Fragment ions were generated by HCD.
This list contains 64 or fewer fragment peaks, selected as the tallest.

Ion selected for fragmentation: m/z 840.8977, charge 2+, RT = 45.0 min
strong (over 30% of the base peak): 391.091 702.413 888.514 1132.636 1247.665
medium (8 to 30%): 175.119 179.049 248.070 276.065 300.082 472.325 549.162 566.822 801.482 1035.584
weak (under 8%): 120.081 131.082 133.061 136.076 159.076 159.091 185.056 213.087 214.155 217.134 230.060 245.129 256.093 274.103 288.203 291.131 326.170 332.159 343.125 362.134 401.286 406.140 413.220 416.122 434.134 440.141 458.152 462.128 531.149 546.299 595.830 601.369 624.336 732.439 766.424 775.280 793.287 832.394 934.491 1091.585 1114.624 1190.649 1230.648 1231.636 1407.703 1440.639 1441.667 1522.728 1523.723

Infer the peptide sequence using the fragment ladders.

Precursor m/z 840.8977 at 2+ works out to 1679.781 Da neutral mass.

y ions, from the C-terminus, starting at water plus a proton (19.018):
y1 175.119: +156.101 = R
y2 288.203: +113.084 = L/I
y3 401.286: +113.083 = L/I
y4 472.325: +71.039 = A
y5 601.369: +129.044 = E
y6 702.413: +101.044 = T
y7 801.482: +99.069 = V
y8 888.514: +87.032 = S
y9 1035.584: +147.070 = F
y10 1132.636: +97.052 = P
y11 1247.665: +115.029 = D
y12 1407.703: +160.038 = C(+57.02)
y13 1522.728: +115.025 = a mass that would fit D
What remains between the final y ion and the whole peptide (MH+)? 158.06 = possibly A + S, or G + T (order not shown)

The b ladder begins at 1.007 (a proton) and is read from the N-terminus:
b2 159.076: +158.069 = possibly A + S, or G + T (order not shown)
b3 274.103: +115.027 = a mass that would fit D
b4 434.134: +160.031 = C(+57.02)
b5 549.162: +115.028 = D
b7 793.287: +244.125 = possibly F + P, or L/I + M (order not shown)

From these steps alone: {158.069}{115.027}C(cam)DPFSVTEALLR. L is written for L/I.

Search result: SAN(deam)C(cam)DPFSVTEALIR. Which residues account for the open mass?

Gap 158.069 -> SA (158.069)
Gap 115.027 -> N(deam) (115.027)
Calculated mass 1679.782 Da; observed 1679.781 Da.

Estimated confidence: very high, 99%
Identified fragments:
* 120.08 = F immonium
* 131.08 = a2
* 159.08 = b2
* 175.12 = y1
* 213.09 = internal-DP
* 217.13 = internal-PF-CO
* 245.13 = internal-PF
* 248.07 = internal-N(deam)C(cam)-CO
* 256.09 = b3-H2O
* 274.10 = b3
* 276.07 = internal-N(deam)C(cam)
* 288.20 = y2
* 332.16 = internal-PFS
* 391.09 = internal-N(deam)C(cam)D
* 401.29 = y3
* 406.14 = a4
* 416.12 = b4-H2O
* 434.13 = b4
* 462.13 = internal-AN(deam)C(cam)D
* 472.33 = y4
* 531.15 = b5-H2O
* 549.16 = b5
* 566.82 = y10^2
* 601.37 = y5
* 624.34 = y11^2
* 702.41 = y6
* 793.29 = b7
* 801.48 = y7
* 888.51 = y8
* 1035.58 = y9
* 1114.62 = y10-H2O
* 1132.64 = y10
* 1230.65 = y11-NH3
* 1247.67 = y11
* 1407.70 = y12
* 1522.73 = y13
* 1523.72 = y13 M+1